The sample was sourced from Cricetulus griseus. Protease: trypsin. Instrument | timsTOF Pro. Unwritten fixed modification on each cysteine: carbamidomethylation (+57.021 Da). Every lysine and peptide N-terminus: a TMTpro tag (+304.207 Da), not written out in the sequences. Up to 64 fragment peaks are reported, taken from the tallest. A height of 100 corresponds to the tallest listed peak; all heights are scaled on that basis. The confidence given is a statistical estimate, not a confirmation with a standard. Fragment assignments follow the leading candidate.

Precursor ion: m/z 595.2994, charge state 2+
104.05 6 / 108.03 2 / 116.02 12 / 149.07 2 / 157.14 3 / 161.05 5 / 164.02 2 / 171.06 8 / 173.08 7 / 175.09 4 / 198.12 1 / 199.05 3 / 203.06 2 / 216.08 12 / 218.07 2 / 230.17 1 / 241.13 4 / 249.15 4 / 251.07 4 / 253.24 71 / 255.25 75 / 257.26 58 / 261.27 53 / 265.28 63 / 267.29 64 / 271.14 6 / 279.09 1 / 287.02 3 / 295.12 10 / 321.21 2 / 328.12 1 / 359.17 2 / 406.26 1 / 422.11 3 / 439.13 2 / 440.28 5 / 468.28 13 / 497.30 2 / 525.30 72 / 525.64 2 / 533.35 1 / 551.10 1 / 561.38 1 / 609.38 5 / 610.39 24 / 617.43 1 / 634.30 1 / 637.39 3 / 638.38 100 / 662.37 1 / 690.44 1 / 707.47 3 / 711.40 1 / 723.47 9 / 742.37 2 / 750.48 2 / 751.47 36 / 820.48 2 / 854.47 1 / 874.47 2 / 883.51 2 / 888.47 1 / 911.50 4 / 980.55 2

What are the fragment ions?
m/z 439.13: y3 +CME
m/z 468.28: b1 +Y
m/z 525.30: b2 +G
m/z 638.38: b3 +I
m/z 751.47: b4 +I
m/z 911.50: b5 +C
m/z 440.28: a1
m/z 497.30: a2
m/z 610.39: a3
m/z 723.47: a4
m/z 883.51: a5
m/z 104.05: M immonium

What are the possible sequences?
{"YGIICME": "strong"}

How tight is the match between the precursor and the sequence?
Computed m/z 595.2995, giving -0.1 ppm error.